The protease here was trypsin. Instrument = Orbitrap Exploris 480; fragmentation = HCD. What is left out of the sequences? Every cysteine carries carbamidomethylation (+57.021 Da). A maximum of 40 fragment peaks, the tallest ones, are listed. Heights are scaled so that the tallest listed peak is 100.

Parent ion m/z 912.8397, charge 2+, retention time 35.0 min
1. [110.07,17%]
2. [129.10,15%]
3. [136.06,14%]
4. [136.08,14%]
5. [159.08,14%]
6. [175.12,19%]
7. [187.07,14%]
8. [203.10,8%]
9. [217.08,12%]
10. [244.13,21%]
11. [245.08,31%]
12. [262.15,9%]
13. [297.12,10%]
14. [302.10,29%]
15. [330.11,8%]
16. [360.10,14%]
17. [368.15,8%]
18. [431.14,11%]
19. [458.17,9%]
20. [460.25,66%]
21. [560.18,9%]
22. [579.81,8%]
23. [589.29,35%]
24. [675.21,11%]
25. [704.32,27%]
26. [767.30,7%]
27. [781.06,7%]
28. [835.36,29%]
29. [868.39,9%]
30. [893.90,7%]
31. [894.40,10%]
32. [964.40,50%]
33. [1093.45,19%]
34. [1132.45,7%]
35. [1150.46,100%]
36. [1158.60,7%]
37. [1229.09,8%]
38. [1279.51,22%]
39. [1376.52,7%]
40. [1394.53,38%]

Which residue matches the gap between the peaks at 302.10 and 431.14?
The gap comes to 129.04. The residue that fits is glutamate (E), residue mass 129.04.

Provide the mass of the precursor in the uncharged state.
1823.665 Da; that is (m/z − 1.00728) times 2.

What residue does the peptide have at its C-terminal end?
It is arginine (R).

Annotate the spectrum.
y1 at 175.12 | y2 at 262.15 | y4 at 460.25 | y5 at 589.29 | y6 at 704.32 | y7 at 835.36 | y8 at 964.40 | y9 at 1093.45 | y10 at 1150.46 | y11 at 1279.51 | y12 at 1394.53 | b2 at 187.07 | b3 at 302.10 | b4 at 431.14 | b6 at 675.21 | y10-18 at 1132.45 | y12-18 at 1376.52 | a2 at 159.08 | internal-DE-28 at 217.08 | internal-DE at 245.08 | internal-DDE at 360.10

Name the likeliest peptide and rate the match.
ADDEDEGEEMDEPTSR (0.99)